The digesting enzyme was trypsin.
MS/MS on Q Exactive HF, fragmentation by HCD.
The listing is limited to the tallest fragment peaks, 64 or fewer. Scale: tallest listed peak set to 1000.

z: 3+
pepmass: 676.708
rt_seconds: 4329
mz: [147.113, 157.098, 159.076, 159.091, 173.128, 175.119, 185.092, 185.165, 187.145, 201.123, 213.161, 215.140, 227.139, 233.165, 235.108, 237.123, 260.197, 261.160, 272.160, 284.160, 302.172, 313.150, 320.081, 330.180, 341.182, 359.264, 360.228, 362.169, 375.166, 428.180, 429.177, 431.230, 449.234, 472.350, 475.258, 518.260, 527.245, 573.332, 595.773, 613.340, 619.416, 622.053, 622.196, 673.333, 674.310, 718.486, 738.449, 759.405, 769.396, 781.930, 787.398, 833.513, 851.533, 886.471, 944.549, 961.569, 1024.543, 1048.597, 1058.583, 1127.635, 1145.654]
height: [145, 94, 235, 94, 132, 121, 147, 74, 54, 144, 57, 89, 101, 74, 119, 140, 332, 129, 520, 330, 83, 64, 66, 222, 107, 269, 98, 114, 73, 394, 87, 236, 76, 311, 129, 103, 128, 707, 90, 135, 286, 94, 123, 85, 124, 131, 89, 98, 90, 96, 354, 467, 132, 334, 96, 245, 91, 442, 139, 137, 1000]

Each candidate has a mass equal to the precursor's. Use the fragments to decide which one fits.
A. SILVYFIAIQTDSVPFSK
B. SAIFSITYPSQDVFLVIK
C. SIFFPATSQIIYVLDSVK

B - SAIFSITYPSQDVFLVIK.

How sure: 0.99
Fragment annotation: 147.113: y1, 157.098: internal PS-CO, 159.076: b2, 173.128: internal SI-CO, 185.092: internal PS, 185.165: internal LV-CO, 187.145: internal IT-CO, 201.123: internal SI, 213.161: internal LV, 215.140: internal IT, 233.165: internal IF-CO, 235.108: internal FS, 260.197: y2, 261.160: internal IF, 272.160: b3, 284.160: internal SIT-H2O, 302.172: internal SIT, 313.150: internal PSQ, 359.264: y3, 360.228: internal VFL, 362.169: internal TYP, 428.180: internal PSQD, 472.350: y4, 475.258: internal ITYP, 527.245: internal PSQDV, 573.332: y10^2+, 619.416: y5, 674.310: internal PSQDVF, 718.486: y6, 833.513: y7, 944.549: y8-NH3, 961.569: y8, 1048.597: y9, 1127.635: y10-H2O, 1145.654: y10